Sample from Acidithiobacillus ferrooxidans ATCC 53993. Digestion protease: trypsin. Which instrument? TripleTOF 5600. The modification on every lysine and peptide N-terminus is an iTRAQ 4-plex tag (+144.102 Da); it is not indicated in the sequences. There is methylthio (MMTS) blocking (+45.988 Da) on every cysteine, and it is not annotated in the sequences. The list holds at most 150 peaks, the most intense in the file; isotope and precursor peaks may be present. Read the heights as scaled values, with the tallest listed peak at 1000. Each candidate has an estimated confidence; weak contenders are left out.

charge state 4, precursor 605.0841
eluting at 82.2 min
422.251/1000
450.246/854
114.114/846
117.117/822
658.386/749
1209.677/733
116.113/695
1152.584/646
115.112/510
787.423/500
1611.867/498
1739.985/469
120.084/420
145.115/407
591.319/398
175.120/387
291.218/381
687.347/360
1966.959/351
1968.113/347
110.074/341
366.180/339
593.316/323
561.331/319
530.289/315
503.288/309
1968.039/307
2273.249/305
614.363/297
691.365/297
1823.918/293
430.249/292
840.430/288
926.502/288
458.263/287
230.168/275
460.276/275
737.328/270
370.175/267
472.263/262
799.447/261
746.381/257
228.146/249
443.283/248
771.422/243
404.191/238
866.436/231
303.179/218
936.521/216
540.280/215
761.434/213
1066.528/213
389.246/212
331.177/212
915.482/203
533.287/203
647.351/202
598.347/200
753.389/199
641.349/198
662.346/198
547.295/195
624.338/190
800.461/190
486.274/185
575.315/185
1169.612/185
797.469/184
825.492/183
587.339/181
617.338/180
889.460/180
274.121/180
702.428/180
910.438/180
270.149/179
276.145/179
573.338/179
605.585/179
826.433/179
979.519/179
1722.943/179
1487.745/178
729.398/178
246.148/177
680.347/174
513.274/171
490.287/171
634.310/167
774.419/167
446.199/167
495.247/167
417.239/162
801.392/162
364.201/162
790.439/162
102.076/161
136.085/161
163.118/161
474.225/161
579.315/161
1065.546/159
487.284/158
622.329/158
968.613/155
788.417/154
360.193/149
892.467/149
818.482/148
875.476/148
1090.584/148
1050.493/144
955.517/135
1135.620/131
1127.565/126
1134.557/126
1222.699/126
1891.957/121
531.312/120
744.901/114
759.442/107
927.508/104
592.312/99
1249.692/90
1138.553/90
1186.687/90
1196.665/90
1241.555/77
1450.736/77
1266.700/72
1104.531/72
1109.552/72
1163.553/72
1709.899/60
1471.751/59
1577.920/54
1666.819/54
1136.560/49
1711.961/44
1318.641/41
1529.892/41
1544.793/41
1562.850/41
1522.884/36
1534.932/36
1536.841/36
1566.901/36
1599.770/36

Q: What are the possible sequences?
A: TGFPMQGKLPEREPATLTR
Est. probability: 99%

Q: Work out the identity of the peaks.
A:
- 114.114: tag reporter
- 115.112: tag reporter
- 116.113: tag reporter
- 117.117: tag reporter
- 120.084: imm(F)
- 175.120: y1
- 303.179: b2
- 389.246: y3
- 422.251: a3
- 450.246: b3
- 472.263: y8 2+
- 490.287: y4
- 547.295: b4
- 561.331: y5
- 624.338: y15 3+
- 641.349: y6-NH3
- 658.386: y6
- 729.398: b11-NH3 2+
- 787.423: y7
- 797.469: y13-H2O 2+
- 926.502: y8-NH3
- 927.508: y8-NH3 isotope
- 955.517: b15-H2O 2+
- 1135.620: b8
- 1152.584: y10-NH3
- 1169.612: y10
- 1722.943: y14-NH3
- 1739.985: y14
- 1968.113: y16

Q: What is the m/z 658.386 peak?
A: The signal at m/z 658.386 corresponds to y6, namely the last 6 residues (PATLTR), charge 1+.

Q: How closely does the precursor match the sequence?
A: m/z calculated: 605.0858. Resulting error: -2.8 ppm.